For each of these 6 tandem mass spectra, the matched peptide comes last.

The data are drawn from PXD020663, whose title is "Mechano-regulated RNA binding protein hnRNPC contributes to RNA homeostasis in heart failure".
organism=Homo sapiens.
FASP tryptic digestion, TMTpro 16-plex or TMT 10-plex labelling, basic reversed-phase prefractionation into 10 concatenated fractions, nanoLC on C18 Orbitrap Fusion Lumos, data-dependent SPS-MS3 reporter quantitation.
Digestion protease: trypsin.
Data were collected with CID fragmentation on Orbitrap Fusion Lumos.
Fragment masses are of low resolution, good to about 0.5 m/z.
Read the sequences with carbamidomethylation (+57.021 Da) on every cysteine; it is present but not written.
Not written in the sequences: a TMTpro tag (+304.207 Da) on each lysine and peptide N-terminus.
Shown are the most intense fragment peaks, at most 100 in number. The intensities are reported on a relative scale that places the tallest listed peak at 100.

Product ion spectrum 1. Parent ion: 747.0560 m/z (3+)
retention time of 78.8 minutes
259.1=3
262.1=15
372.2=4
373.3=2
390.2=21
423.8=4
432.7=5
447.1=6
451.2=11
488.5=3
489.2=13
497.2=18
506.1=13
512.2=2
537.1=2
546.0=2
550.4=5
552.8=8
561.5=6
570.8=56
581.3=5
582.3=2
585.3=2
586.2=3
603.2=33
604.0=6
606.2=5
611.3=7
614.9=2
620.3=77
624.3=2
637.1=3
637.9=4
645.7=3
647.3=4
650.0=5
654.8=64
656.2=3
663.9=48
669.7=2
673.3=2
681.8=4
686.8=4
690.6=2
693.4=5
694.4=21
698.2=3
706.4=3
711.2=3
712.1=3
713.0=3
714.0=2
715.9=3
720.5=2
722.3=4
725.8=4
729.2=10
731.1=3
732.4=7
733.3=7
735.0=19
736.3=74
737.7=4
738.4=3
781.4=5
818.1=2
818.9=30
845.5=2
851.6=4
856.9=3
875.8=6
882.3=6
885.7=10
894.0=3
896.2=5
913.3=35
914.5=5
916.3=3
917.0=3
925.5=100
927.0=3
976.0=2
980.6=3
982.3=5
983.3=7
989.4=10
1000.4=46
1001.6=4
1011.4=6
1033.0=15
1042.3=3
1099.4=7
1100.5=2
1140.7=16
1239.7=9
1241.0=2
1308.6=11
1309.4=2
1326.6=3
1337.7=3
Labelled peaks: y2 (262.1) | y3 (390.2) | y4 (489.2) | y5 (603.2) | y7 (913.3) | y8 (1000.4) | y9 (1099.4) | y9 2+ (550.4) | b2 (581.3) | b3 (694.4) | b4 (781.4) | b6 (1011.4) | b7 (1140.7) | b7 2+ (570.8) | b8 (1239.7) | b8 2+ (620.3) | b9 2+ (663.9) | b11 2+ (818.9) | b13 2+ (925.5) | b14 2+ (989.4) | b15 2+ (1033.0) | y5-NH3 (586.2) | y6-H2O (732.4) | y6-NH3 (733.3) | b9-H2O 2+ (654.8) | b10-H2O 2+ (736.3) | b2 M+1 (582.3) | y7 M+1 (914.5) | y8 M+1 (1001.6) | y9 M+1 (1100.5)
Peptide matches: {"YLISTEEVSYFNVQSR": "99%"}
Modified residues: only the fixed ones
Calculated monoisotopic mass: 2238.1493 Da
Share of listed intensity explained: 70%
Observed mass: 2238.146 Da
Order not fixed by the main ion series: Y1-L2, T5-E6, Y10-F11

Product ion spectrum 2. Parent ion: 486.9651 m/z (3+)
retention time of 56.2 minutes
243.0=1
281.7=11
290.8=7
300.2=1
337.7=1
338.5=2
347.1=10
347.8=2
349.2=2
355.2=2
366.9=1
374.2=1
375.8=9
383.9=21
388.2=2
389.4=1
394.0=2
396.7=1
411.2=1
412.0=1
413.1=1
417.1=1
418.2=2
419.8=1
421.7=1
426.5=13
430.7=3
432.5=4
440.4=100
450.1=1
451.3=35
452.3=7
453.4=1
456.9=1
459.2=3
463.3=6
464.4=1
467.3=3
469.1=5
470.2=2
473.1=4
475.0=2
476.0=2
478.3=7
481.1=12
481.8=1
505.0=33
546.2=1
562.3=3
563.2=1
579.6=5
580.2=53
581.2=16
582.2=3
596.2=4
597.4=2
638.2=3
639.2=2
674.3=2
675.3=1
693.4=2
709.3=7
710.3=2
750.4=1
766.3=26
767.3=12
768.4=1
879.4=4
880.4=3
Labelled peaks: y1 (451.3) | y2 (580.2) | y3 2+ (347.1) | y4 2+ (375.8) | b2 (596.2) | b3 (709.3) | b4 (766.3) | b4 2+ (383.9) | b5 (879.4) | b5 2+ (440.4) | b6 2+ (505.0) | y2-H2O (562.3) | parent-H2O 3+ (481.1) | y1 M+1 (452.3) | y2-H2O M+1 (563.2) | y2 M+1 (581.2) | b2 M+1 (597.4) | b3 M+1 (710.3) | b4 M+1 (767.3) | b5 M+1 (880.4)
Peptide matches: {"YQLGIEK": "95%"}
Modified residues: only the fixed ones
Calculated monoisotopic mass: 1457.8739 Da
Share of listed intensity explained: 74%
Observed mass: 1457.873 Da
Order not fixed by the main ion series: Y1-Q2

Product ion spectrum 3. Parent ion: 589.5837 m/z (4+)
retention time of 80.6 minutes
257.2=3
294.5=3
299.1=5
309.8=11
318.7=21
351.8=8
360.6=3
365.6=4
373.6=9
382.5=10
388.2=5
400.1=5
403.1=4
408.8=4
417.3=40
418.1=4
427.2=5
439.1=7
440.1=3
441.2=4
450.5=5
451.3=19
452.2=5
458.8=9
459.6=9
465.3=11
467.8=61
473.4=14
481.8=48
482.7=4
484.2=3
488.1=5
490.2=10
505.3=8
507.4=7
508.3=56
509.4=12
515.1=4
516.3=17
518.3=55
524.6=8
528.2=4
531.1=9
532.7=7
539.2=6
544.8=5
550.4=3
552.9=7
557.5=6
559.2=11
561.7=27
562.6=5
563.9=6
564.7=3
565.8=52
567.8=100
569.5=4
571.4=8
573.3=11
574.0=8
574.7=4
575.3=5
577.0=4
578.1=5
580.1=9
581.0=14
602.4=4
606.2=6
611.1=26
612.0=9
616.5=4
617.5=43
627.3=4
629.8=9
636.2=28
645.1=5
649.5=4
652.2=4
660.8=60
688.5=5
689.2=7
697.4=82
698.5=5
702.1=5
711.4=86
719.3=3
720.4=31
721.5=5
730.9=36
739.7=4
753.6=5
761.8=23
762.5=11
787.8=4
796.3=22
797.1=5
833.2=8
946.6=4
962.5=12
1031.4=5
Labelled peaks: y1 (451.3) | y2 (508.3) | y3 (636.2) | y3 2+ (318.7) | y6 2+ (467.8) | y7 2+ (518.3) | y8 2+ (567.8) | y9 2+ (617.5) | y10 2+ (697.4) | y11 2+ (761.8) | b2 (505.3) | b3 (606.2) | b4 (720.4) | b5 (833.2) | b6 (962.5) | b8 2+ (611.1) | b9 2+ (660.8) | b10 2+ (711.4) | b12 2+ (796.3) | y2-H2O (490.2) | b11-H2O 2+ (730.9) | y1 M+1 (452.2) | y2 M+1 (509.4) | b4 M+1 (721.5)
Peptide matches: {"TVTNLECVVTGLQQGK": "99%"}
Modified residues: only the fixed ones
Calculated monoisotopic mass: 2354.3125 Da
Share of listed intensity explained: 57%
Observed mass: 2354.306 Da
Order not fixed by the main ion series: T1-V2, G11-L12

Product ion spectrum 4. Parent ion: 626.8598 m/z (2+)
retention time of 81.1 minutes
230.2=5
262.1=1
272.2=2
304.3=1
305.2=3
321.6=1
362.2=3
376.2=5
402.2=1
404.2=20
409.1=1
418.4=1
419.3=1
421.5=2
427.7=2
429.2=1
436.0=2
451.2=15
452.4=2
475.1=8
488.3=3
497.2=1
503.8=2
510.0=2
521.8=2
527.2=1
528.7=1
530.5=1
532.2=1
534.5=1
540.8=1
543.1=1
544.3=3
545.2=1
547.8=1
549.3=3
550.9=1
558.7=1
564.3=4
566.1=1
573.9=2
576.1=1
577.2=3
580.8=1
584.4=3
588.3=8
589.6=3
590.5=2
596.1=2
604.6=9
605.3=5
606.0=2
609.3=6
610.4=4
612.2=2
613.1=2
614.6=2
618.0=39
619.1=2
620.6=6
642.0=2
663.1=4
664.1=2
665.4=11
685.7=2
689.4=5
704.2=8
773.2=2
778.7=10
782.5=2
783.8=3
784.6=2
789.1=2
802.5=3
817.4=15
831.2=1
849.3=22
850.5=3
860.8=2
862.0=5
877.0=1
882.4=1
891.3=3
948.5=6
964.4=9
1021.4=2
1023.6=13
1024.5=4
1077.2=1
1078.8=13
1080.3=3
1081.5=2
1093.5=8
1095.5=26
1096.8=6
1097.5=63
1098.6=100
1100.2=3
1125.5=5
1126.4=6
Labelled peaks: y4 (549.3) | y6 (849.3) | b1 (404.2) | b4 (817.4) | b5 (964.4) | a1 (376.2) | parent-H2O 2+ (618.0) | y6 M+1 (850.5)
Peptide matches: {"VWNLFNR": "95%"}
Modified residues: only the fixed ones
Calculated monoisotopic mass: 1251.7049 Da
Share of listed intensity explained: 19%
Observed mass: 1251.705 Da
Order not fixed by the main ion series: W2-N3, N6-R7

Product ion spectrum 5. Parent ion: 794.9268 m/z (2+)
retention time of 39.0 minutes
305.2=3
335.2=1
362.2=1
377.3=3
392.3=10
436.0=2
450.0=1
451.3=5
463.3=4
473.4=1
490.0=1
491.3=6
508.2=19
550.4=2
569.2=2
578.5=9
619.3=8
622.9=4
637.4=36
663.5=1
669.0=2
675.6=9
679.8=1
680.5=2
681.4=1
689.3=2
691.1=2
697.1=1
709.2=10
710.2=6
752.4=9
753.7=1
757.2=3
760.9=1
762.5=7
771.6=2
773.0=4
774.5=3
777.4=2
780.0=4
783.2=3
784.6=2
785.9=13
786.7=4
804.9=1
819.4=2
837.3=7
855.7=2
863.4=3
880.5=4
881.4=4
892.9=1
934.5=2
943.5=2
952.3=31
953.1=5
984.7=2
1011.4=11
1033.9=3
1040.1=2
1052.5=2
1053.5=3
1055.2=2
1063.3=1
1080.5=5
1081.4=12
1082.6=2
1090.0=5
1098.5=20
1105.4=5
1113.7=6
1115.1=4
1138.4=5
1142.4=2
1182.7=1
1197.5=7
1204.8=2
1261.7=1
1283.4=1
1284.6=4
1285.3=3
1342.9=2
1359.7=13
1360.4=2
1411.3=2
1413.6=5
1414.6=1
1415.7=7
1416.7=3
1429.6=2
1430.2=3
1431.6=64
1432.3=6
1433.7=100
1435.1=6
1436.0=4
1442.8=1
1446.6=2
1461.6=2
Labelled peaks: y1 (451.3) | y2 (508.2) | y3 (637.4) | y4 (752.4) | y5 (880.5) | y6 (1011.4) | y7 (1098.5) | y8 (1197.5) | b1 (392.3) | b3 (578.5) | b4 (709.2) | b5 (837.3) | b6 (952.3) | b7 (1081.4) | b8 (1138.4) | y3-H2O (619.3) | y5-NH3 (863.4) | y7-H2O (1080.5) | b6-H2O (934.5) | a2 (463.3) | parent-H2O 2+ (785.9) | b4 M+1 (710.2) | b7 M+1 (1082.6)
Peptide matches: {"SVSMQDEGK": "99%"}
Modified residues: only the fixed ones
Calculated monoisotopic mass: 1587.8424 Da
Share of listed intensity explained: 38%
Observed mass: 1587.839 Da
Order not fixed by the main ion series: none

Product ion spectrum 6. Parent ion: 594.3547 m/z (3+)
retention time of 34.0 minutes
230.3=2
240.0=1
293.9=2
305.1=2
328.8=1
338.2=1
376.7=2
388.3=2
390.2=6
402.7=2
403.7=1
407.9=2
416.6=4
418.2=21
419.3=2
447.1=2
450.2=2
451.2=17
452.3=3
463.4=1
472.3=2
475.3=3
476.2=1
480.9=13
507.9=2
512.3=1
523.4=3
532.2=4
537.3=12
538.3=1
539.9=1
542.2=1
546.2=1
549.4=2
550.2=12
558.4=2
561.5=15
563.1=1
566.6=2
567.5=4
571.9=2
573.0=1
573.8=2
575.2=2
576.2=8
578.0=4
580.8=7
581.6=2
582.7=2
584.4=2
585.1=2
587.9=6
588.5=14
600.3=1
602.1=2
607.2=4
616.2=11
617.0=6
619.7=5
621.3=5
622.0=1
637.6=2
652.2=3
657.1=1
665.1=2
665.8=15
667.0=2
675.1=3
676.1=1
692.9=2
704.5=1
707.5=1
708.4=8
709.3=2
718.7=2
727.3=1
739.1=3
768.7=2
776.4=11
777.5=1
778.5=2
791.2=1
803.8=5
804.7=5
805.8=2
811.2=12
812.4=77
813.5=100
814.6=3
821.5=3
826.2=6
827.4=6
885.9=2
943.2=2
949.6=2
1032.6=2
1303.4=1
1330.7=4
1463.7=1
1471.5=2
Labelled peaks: y1 (451.2) | y2 (550.2) | y3 (621.3) | y4 (708.4) | y5 (821.5) | y6 2+ (475.3) | b4 2+ (416.6) | b5 2+ (480.9) | b6 2+ (537.3) | b7 2+ (580.8) | b8 2+ (616.2) | b9 (1330.7) | b9 2+ (665.8) | y2-H2O (532.2) | b8-H2O 2+ (607.2) | parent-H2O 3+ (588.5) | y1 M+1 (452.3) | y4 M+1 (709.3)
Peptide matches: {"RNQEQLSAVK": "99%"}
Modified residues: only the fixed ones
Calculated monoisotopic mass: 1780.0452 Da
Share of listed intensity explained: 26%
Observed mass: 1780.042 Da
Order not fixed by the main ion series: R1-E4